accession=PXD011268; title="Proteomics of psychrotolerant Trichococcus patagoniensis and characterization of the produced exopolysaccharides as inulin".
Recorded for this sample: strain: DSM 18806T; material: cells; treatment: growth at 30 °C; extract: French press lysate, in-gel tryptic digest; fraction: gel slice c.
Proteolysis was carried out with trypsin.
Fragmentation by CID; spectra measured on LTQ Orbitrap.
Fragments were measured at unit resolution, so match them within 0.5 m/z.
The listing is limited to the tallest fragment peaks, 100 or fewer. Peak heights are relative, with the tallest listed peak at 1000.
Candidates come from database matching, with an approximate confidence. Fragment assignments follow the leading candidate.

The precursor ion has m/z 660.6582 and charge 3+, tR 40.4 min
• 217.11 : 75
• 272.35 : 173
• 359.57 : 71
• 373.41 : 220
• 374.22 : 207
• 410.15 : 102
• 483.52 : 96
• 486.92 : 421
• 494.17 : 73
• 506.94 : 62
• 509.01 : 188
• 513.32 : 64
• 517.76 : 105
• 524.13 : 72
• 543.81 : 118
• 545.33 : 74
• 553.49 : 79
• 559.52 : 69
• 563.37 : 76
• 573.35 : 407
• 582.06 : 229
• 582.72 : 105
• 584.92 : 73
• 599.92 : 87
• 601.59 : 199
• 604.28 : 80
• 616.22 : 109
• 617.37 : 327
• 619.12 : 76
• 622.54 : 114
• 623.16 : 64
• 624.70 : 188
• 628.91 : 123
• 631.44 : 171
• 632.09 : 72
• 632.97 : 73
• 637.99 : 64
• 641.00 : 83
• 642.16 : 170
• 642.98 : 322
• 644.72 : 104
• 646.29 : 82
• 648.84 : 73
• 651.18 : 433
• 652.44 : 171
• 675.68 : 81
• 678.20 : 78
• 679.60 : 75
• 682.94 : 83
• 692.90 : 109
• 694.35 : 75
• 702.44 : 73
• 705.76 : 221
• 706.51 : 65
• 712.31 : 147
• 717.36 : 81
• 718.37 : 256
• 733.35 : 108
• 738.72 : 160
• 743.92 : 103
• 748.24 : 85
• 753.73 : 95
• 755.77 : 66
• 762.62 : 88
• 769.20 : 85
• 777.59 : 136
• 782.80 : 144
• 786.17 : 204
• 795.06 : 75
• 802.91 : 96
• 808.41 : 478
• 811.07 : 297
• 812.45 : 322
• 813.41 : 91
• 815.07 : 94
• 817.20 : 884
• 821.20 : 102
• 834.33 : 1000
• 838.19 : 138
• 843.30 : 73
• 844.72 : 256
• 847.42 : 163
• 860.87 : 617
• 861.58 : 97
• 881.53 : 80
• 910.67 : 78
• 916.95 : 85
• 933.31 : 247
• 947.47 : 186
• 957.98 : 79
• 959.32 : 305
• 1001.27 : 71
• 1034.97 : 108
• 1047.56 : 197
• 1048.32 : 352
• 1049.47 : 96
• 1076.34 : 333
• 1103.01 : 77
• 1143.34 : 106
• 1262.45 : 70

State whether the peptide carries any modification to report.
None to report.

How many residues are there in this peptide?
Peptide length = 17 residues.

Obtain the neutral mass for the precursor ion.
1978.953 Da, found by subtracting 1.00728 from the m/z and multiplying the difference by 3.

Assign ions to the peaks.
{"617.37": "y5+", "718.37": "y6+ +T", "817.20": "y7+ +V", "1047.56": "y9+ +TE", "524.13": "y9++", "637.99": "y11++ +LN", "812.45": "y14++ +DSF", "933.31": "b8+", "517.76": "b9++ +T", "1262.45": "b11+ +EV", "860.87": "b15++", "702.44": "y12-H2O++", "573.35": "b10-H2O++"}

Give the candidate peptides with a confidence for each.
* IQDDSFLNTEVTPEMLK | very strong

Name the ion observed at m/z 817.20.
The signal at m/z 817.20 is annotated y7+: the last 7 residues (VTPEMLK), charge 1+.